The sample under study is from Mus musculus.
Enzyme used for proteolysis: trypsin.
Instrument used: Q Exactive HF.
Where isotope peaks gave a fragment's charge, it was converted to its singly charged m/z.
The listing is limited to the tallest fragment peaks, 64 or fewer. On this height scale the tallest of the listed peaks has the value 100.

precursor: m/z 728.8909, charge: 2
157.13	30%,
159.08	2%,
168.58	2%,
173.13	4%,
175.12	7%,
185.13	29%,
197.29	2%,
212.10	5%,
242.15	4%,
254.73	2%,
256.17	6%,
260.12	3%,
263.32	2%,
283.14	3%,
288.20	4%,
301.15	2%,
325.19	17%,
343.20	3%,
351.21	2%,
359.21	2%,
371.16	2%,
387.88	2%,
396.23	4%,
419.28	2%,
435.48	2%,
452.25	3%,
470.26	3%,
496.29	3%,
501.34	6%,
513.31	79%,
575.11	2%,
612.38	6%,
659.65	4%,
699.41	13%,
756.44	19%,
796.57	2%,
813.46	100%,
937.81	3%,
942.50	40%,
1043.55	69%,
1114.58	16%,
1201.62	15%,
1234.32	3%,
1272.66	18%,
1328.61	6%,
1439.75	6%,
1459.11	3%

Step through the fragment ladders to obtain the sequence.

Precursor m/z = 728.8909, charge = 2+, neutral mass = 1455.767 Da.

y series from the C-terminal end, starting value H2O + H+ (19.018):
y1 175.12: +156.10 = R
y2 288.20: +113.08 = L/I
y4 513.31: +225.11 = possibly P + Q
y5 612.38: +99.07 = V
y6 699.41: +87.03 = S
y7 756.44: +57.03 = G
y8 813.46: +57.02 = G
y9 942.50: +129.04 = E
y10 1043.55: +101.05 = T
y11 1114.58: +71.03 = A
y12 1201.62: +87.04 = S
y13 1272.66: +71.04 = A
Taking the last y ion from MH+ leaves 184.11 = possibly A + L/I

b ladder, starting at 1.007 for a proton, read from the N-terminus:
b2 185.13: +184.12 = possibly A + L/I
b3 256.17: +71.04 = A
b4 343.20: +87.03 = S

That gives <gap 184.12>ASATEGGSV<gap 225.11>LR; these steps do not settle the rest. L is written for L/I.

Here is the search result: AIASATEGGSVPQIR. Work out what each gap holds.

The gap of 184.12 is AI, calculated 184.121.
The gap of 225.11 is PQ, calculated 225.111.
Peptide mass: 1455.768 Da (calculated).

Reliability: confident
Ions assigned: 813.46 = y8, 513.31 = y4, 1043.55 = y10, 942.50 = y9, 157.13 = a2, 185.13 = b2, 756.44 = y7, 1272.66 = y13, 325.19 = b4-H2O, 1114.58 = y11, 1201.62 = y12, 699.41 = y6, 175.12 = y1, 256.17 = b3, 612.38 = y5, 288.20 = y2, 396.23 = b5-H2O, 242.15 = internal QI, 260.12 = internal SAT, 496.29 = y4-NH3, 343.20 = b4, 301.15 = internal GGSV, 159.08 = internal AS